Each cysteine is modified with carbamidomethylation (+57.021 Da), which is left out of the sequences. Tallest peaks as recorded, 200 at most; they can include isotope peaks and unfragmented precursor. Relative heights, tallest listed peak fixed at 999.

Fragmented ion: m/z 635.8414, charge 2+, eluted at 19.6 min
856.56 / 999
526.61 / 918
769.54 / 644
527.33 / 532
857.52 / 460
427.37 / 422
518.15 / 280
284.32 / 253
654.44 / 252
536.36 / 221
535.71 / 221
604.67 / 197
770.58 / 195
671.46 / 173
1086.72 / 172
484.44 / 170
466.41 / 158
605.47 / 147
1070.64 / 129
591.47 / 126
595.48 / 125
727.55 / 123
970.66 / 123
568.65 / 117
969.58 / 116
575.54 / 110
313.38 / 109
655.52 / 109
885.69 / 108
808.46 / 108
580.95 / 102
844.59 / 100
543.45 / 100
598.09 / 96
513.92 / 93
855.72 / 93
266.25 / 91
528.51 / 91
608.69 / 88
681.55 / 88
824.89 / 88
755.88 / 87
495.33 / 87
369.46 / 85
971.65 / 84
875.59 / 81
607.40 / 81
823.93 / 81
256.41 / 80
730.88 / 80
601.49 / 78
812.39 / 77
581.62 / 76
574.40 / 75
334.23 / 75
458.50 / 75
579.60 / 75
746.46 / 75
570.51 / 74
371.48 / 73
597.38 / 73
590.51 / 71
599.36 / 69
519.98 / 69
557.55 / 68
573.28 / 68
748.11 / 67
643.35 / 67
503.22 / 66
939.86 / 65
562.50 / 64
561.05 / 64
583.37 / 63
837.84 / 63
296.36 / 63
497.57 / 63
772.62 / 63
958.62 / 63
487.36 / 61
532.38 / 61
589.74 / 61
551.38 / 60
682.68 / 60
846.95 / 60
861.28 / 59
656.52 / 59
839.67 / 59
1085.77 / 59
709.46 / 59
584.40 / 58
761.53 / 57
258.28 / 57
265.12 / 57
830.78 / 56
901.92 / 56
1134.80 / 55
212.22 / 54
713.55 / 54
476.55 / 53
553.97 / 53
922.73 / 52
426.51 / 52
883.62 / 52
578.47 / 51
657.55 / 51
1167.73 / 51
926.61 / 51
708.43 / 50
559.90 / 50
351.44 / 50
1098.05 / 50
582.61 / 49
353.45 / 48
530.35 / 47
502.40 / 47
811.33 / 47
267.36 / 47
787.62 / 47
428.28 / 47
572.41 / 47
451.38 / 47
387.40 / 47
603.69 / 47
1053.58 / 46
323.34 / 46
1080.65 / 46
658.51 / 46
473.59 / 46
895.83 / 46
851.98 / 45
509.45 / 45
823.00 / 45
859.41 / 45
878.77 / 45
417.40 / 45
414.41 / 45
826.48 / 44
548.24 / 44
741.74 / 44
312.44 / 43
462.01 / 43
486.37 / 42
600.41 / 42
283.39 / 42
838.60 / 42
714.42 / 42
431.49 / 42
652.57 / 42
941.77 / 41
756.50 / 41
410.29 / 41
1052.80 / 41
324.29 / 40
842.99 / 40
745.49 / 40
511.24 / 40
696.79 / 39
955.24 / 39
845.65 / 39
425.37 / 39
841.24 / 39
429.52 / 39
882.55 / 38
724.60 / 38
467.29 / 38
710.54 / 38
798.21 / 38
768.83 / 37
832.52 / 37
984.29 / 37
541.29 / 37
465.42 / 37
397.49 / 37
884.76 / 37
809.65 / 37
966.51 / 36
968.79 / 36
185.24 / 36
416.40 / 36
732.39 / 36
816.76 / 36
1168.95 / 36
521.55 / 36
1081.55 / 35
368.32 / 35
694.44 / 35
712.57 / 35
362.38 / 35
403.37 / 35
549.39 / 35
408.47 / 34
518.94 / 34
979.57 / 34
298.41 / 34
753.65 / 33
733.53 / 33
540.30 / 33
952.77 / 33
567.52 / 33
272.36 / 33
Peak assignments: [(185.24, "y1"), (313.38, "y2"), (427.37, "y3"), (526.61, "y4"), (654.44, "y5"), (769.54, "y6"), (856.56, "y7"), (969.58, "y8"), (1070.64, "y9"), (502.40, "b5"), (745.49, "b7"), (844.59, "b8"), (958.62, "b9"), (1086.72, "b10"), (284.32, "b3-18"), (484.44, "b5-18"), (727.55, "b7-18"), (387.40, "a4"), (428.28, "y3 isotope"), (655.52, "y5 isotope"), (770.58, "y6 isotope"), (845.65, "b8 isotope"), (857.52, "y7 isotope")]
Putative peptide: LSTLSDQVNQR[Label:13C(6)15N(4)] - very strong, 99%
Elemental formula: C45[13C]6H89N13[15N]4O20
Monoisotopic mass: 1269.6552 Da
Stretches of unproven order: L1-S2

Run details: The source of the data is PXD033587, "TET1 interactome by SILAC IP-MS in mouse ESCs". Species: Mus musculus. Recorded for this sample: material: embryonic stem cells; silac mix: empty vector IP (light) vs Tet1 FLAG IP (heavy). Proteolytic enzyme: trypsin. Instrument: LTQ Orbitrap Velos; fragmentation: CID. The fragment scans are low resolution (about ±0.5 m/z).